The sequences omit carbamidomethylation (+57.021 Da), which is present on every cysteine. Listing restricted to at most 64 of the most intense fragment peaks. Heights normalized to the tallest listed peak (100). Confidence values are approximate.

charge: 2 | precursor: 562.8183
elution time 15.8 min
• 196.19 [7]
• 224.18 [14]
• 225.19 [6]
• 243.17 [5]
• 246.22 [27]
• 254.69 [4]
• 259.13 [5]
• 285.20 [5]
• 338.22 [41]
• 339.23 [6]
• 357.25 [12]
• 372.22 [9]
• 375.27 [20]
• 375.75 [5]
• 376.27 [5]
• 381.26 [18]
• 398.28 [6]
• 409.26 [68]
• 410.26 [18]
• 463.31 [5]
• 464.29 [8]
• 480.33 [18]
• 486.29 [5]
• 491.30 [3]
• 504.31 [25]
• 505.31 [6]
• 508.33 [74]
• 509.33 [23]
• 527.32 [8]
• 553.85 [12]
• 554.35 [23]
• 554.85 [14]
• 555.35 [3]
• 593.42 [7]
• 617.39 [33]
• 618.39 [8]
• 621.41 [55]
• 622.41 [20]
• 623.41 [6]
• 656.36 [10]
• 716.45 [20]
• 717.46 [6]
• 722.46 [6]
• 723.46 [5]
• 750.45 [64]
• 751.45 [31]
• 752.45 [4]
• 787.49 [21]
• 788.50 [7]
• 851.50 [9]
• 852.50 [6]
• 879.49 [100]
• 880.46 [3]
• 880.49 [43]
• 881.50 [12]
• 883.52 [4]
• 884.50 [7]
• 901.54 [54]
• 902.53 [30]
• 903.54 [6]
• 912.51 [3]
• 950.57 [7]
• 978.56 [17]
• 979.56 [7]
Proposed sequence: VFGVTLVYNL
Chance of being right: 0.98
Alternatives: none
Modified residues: none
Calculated mass: 1123.6277 Da
Cleavages seen: 5 of 9
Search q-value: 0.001
Measured neutral mass: 1123.622 Da
Termini: one end was not made by the enzyme
Residues whose order the peaks leave open: V1-V4, N9-L10
What each peak is: 246.22 y2, 375.27 a4, 409.26 y3, 410.26 y3 iso1, 486.29 b5-18, 491.30 y4-17, 504.31 b5, 505.31 b5 iso1, 508.33 y4, 509.33 y4 iso1, 553.85 parent-18(2+), 617.39 b6, 618.39 b6 iso1, 621.41 y5, 622.41 y5 iso1, 716.45 b7, 717.46 b7 iso1, 722.46 y6, 851.50 a8, 879.49 b8, 880.46 b8 iso1

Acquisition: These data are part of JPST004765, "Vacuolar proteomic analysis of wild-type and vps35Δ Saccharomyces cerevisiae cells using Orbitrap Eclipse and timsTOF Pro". Organism: Saccharomyces cerevisiae. Digestion: trypsin. MS2 resolution: low (0.5 m/z tolerance).